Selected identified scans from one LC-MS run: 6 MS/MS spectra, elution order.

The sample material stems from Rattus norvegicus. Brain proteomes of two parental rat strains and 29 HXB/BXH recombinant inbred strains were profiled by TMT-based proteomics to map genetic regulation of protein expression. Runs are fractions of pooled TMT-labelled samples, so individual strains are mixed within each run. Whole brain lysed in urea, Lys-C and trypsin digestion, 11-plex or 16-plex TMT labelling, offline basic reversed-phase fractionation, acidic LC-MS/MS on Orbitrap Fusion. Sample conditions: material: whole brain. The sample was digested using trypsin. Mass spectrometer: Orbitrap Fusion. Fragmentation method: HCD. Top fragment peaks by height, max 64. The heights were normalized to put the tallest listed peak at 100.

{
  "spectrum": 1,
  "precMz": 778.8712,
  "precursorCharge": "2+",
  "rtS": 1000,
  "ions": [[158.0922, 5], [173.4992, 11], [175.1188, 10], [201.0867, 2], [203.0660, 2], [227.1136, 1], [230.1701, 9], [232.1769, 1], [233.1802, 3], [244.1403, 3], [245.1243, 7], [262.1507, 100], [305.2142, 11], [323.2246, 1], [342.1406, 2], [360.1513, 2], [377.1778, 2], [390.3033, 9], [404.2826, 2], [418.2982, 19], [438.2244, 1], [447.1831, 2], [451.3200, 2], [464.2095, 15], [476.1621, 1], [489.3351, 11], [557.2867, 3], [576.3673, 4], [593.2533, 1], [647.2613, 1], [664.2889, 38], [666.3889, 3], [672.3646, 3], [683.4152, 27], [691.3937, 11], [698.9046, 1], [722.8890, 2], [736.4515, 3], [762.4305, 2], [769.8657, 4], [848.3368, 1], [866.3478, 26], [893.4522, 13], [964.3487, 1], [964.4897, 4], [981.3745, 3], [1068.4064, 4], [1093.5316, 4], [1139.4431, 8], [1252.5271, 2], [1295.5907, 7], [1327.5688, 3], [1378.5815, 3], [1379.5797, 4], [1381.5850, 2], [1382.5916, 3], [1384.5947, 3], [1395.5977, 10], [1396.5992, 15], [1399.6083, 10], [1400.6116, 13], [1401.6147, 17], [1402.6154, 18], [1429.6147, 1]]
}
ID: [TMTpro]-LASDSDAESDSR
Reliability: confident
Monoisotopic mass: 1555.7286 Da
Species: Rattus norvegicus
Order not shown by the fragments: S5-D6
Peak annotations:
158.0922	y1-NH3
175.1188	y1
201.0867	AE internal
203.0660	SD internal
244.1403	y2-H2O
245.1243	y2-NH3
262.1507	y2
305.2142	intact tag
360.1513	y3-NH3
377.1778	y3
390.3033	a1
418.2982	b1
447.1831	y4-NH3
464.2095	y4
489.3351	b2
576.3673	b3
593.2533	y5
647.2613	y6-NH3
664.2889	y6
691.3937	b4
769.8657	precursor-H2O++
848.3368	y8-H2O
866.3478	y8
893.4522	b6
964.3487	y9-NH3
964.4897	b7
981.3745	y9
1068.4064	y10
1093.5316	b8
1139.4431	y11
1295.5907	b10

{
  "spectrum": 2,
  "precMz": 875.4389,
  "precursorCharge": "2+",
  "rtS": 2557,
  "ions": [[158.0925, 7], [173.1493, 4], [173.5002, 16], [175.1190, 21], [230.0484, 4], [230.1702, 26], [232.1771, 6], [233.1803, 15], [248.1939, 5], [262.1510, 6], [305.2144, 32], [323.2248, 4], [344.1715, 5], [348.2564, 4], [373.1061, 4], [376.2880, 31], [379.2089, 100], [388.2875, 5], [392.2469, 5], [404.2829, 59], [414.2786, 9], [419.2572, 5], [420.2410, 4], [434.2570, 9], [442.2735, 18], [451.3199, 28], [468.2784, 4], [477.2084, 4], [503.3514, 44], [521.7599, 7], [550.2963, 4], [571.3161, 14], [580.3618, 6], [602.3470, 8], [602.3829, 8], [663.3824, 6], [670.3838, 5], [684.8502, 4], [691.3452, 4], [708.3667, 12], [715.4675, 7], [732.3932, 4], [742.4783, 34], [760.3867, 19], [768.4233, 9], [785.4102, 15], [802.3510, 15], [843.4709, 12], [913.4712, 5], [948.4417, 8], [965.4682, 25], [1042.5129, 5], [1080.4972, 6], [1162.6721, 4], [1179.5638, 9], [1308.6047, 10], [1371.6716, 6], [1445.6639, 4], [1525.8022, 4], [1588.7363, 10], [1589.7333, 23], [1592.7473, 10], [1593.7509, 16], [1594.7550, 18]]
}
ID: [TMTpro]-HEVDQELTDGFR
Reliability: confident
Monoisotopic mass: 1748.8654 Da
Species: Rattus norvegicus
Order not shown by the fragments: L7-D9, G10-F11
Peak annotations:
158.0925	y1-NH3
175.1190	y1
305.2144	intact tag
379.2089	y3
414.2786	a1
442.2735	b1
477.2084	y4-NH3
521.7599	b6++
571.3161	b2
670.3838	b3
691.3452	y6-NH3
708.3667	y6
785.4102	b4
913.4712	b5
948.4417	y8-NH3
965.4682	y8
1042.5129	b6
1080.4972	y9
1179.5638	y10
1308.6047	y11
1371.6716	b9

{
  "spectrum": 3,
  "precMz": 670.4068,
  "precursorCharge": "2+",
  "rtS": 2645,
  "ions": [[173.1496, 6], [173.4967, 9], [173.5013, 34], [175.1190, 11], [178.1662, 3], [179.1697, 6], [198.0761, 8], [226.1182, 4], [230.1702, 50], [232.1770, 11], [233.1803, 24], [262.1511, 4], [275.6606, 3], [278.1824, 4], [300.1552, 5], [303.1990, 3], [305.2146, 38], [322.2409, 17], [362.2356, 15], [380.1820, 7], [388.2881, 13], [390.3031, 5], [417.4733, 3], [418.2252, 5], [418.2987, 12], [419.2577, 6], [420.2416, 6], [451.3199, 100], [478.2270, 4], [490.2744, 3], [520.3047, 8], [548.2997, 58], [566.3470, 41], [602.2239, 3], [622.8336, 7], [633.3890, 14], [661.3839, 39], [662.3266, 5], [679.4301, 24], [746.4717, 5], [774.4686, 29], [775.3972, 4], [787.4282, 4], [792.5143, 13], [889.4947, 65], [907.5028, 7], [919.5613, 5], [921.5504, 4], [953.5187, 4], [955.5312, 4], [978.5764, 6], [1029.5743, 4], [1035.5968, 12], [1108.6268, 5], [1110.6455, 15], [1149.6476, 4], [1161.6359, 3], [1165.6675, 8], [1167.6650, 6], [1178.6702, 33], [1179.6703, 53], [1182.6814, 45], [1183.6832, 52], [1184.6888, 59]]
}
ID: [TMTpro]-GGELLDK[TMTpro]
Reliability: confident
Monoisotopic mass: 1338.8004 Da
Order not shown by the fragments: none
Peak annotations:
300.1552	GEL internal
305.2146	intact tag
362.2356	b1
419.2577	b2
451.3199	y1
520.3047	a3
548.2997	b3
566.3470	y2
633.3890	a4
661.3839	b4
679.4301	y3
746.4717	a5
774.4686	b5
792.5143	y4
889.4947	b6
921.5504	y5
978.5764	y6

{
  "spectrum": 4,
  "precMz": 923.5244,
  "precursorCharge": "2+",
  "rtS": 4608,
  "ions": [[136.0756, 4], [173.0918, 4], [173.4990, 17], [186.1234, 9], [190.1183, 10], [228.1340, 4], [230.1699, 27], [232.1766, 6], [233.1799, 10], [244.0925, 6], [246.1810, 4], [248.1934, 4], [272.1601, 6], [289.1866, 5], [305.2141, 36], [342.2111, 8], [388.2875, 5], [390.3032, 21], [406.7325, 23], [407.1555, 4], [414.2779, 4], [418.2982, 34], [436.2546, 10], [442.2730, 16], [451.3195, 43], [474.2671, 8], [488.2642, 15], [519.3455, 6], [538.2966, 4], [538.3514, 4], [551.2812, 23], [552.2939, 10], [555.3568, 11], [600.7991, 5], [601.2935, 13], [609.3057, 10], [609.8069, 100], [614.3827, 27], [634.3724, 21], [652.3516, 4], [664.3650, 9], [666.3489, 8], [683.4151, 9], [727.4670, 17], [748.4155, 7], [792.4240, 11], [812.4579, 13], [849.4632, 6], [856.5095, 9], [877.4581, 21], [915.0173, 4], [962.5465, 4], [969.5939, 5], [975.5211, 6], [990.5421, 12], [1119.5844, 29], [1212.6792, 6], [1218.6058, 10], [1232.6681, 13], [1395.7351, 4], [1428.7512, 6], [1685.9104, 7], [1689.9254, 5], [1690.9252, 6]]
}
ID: [TMTpro]-ITDNELELYK[TMTpro]
Reliability: confident
Monoisotopic mass: 1845.0381 Da
Order not shown by the fragments: none
Peak annotations:
136.0756	Imm-Y
305.2141	intact tag
390.3032	a1
418.2982	b1
451.3195	y1
519.3455	b2
614.3827	y2
634.3724	b3
727.4670	y3
748.4155	b4
849.4632	a5
856.5095	y4
877.4581	b5
915.0173	precursor-NH3++
962.5465	a6
969.5939	y5
990.5421	b6
1119.5844	b7
1212.6792	y7
1232.6681	b8
1395.7351	b9
1428.7512	y9

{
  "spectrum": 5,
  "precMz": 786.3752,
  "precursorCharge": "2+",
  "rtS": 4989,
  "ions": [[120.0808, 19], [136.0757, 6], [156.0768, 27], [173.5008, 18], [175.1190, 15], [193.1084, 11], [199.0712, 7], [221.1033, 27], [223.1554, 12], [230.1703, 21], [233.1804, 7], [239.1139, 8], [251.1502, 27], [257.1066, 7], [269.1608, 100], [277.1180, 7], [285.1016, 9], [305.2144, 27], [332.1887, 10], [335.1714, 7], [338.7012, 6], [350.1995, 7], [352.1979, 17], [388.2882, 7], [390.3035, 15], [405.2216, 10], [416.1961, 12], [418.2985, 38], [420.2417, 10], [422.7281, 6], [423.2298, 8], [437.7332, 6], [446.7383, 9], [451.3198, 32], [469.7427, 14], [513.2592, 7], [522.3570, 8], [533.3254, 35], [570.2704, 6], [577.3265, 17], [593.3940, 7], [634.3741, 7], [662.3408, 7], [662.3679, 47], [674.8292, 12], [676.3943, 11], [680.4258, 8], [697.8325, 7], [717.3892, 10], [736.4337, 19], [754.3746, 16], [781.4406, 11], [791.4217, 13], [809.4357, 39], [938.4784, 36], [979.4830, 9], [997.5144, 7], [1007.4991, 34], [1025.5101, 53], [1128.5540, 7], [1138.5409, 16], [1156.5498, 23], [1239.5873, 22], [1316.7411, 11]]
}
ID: [TMTpro]-IDEFESMM[Oxidation]HL
Reliability: confident
Monoisotopic mass: 1570.7332 Da
Species: Rattus norvegicus
Order not shown by the fragments: H9-L10
Peak annotations:
120.0808	Imm-F
251.1502	y2-H2O
257.1066	M[Oxidation]H-CO internal
269.1608	y2
277.1180	EF internal
285.1016	M[Oxidation]H internal
305.2144	intact tag
352.1979	y3-CH4SO
390.3035	a1
416.1961	y3
418.2985	b1
533.3254	b2
570.2704	y5-CH4SO
634.3741	a3
662.3679	b3
754.3746	precursor-CH4SO++
781.4406	a4
791.4217	b4-H2O
809.4357	b4
938.4784	b5
997.5144	a6
1007.4991	b6-H2O
1025.5101	b6
1128.5540	a7
1138.5409	b7-H2O
1156.5498	b7
1239.5873	b8-CH4SO

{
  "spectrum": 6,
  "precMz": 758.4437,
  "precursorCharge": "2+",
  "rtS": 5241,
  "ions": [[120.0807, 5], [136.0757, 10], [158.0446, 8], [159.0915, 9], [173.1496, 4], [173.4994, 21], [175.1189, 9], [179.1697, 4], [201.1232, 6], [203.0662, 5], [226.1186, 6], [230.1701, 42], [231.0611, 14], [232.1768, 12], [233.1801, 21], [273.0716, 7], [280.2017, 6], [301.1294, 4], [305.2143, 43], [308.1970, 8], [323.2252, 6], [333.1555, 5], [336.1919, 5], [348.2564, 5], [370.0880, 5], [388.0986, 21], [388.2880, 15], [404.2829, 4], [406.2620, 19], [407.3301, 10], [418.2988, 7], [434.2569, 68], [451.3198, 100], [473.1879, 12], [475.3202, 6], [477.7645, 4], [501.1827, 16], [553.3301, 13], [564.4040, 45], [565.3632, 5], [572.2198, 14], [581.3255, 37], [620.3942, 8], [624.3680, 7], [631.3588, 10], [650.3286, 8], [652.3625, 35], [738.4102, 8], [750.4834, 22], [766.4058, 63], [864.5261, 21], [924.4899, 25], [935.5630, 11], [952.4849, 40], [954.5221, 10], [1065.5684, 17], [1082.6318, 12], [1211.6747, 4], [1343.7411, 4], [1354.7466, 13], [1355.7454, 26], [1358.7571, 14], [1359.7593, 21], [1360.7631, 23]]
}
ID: [TMTpro]-EFANWLK[TMTpro]
Reliability: confident
Monoisotopic mass: 1514.8742 Da
Species: Rattus norvegicus
Order not shown by the fragments: none
Peak annotations:
120.0807	Imm-F
159.0915	Imm-W
301.1294	NW internal
305.2143	intact tag
333.1555	FAN internal
406.2620	a1
434.2569	b1
451.3198	y1
553.3301	a2
564.4040	y2
581.3255	b2
624.3680	a3
652.3625	b3
738.4102	a4
750.4834	y3
766.4058	b4
864.5261	y4
924.4899	a5
935.5630	y5
952.4849	b5
1065.5684	b6
1082.6318	y6